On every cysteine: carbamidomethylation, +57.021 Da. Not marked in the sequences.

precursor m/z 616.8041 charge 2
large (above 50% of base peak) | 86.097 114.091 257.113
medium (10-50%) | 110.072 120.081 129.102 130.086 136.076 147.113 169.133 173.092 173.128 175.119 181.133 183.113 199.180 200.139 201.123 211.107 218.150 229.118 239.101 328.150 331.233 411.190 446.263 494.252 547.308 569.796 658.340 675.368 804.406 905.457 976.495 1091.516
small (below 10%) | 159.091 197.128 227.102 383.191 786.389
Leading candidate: [Acetyl]-VDATEQTDLAK
Probability correct: 0.85
Modified residues: acetylation on the N-terminus | Formula: C51H85N13O22 | Matched intensity: 72% | Bond coverage: 10 of 10 | Taxon: Mus musculus | Order taken from the database: none
Ions assigned:
86.097: L/I immonium
114.091: a1
129.102: y1-H2O
130.086: y1-NH3
147.113: y1
173.092: int(AT)
200.139: y2-H2O
201.123: y2-NH3
218.150: y2
229.118: a2
239.101: b2-H2O
257.113: b2
328.150: b3
331.233: y3
411.190: b4-H2O
446.263: y4
547.308: y5
658.340: y6-NH3
675.368: y6
804.406: y7
905.457: y8
976.495: y9
1091.516: y10

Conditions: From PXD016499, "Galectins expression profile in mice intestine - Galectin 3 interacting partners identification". Material from Mus musculus was analysed. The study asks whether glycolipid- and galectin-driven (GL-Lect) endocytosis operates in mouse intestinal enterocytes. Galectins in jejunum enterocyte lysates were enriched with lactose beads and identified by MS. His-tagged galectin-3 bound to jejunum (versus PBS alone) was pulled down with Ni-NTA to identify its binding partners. The proteins underwent trypsin digestion. Fragmentation mode: HCD.